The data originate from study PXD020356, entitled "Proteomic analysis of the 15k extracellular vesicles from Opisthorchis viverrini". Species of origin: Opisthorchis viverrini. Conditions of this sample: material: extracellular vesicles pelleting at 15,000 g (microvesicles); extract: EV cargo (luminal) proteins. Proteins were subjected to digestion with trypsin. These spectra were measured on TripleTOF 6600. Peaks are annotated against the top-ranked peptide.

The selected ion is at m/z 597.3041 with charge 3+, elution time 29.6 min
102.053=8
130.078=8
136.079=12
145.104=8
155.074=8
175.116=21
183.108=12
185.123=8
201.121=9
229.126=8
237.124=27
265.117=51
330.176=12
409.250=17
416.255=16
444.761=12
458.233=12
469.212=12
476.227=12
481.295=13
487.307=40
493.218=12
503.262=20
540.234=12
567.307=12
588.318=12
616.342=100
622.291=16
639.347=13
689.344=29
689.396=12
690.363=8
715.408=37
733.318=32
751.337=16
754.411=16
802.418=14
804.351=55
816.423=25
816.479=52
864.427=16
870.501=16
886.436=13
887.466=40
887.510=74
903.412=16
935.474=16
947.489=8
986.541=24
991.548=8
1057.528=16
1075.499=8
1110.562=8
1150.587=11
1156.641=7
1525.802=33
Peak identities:
ion	m/z
y1	175.12
y3	416.26
y4	487.31
y5	616.34
y6	715.41
y8	887.51
y14	1525.80
b2	265.12
b6	733.32
b7	804.35
b8	903.41
b10	1075.50
y14-H2O++	754.41
a2	237.12
Interpretation: YTPEQNAVATVEALQR, near certain
Mods: none; Molecular formula: C77H124N22O27; Calculated monoisotopic mass: 1788.9006 Da; Backbone bonds with an ion: 9 of 15; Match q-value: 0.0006; Precursor neutral mass: 1788.890 Da; Residues whose order the peaks leave open: Y1-T2, P3-N6, A9-T10, L14-Q15